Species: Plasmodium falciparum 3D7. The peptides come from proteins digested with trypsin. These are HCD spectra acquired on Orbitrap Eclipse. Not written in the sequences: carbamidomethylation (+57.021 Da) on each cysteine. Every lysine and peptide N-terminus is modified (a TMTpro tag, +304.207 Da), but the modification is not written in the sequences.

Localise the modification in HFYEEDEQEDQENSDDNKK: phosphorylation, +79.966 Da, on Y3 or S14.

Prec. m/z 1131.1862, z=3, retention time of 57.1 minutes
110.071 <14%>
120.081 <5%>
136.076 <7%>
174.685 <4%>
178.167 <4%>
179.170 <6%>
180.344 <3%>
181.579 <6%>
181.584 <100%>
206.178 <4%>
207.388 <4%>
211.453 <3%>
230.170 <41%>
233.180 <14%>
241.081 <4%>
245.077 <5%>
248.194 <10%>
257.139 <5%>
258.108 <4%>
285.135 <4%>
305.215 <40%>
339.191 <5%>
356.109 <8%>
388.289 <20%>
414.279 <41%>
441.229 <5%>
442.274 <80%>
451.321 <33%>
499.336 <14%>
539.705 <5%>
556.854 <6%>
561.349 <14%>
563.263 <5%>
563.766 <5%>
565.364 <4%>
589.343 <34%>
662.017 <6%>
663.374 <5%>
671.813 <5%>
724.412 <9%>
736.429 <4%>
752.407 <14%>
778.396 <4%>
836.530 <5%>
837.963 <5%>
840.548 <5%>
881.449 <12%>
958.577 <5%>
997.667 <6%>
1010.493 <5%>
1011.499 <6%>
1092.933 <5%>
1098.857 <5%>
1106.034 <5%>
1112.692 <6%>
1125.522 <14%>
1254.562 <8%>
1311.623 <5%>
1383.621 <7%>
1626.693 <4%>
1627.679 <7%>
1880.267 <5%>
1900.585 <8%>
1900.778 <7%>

On the basis of b3 at 752.407, b4 at 881.449 and b7 at 1254.562, the site that fits is S14, not Y3. The modification lies on S14, hence HFYEEDEQEDQENS(ph)DDNKK.

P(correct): 0.98
Annotation:
mz,ion
442.274,b1
414.279,a1
305.215,tag ion
589.343,b2
451.321,y1
110.071,Imm-H
499.336,y3++
1125.522,b6
752.407,b3
561.349,a2
881.449,b4
724.412,a3
1254.562,b7
136.076,Imm-Y
997.667,y3
1112.692,y4
556.854,y4++
563.766,b6++ isotope
120.081,Imm-F
245.077,internal ED
1010.493,b5
563.263,b6++
441.229,b4++
258.108,internal EQ
1626.693,b10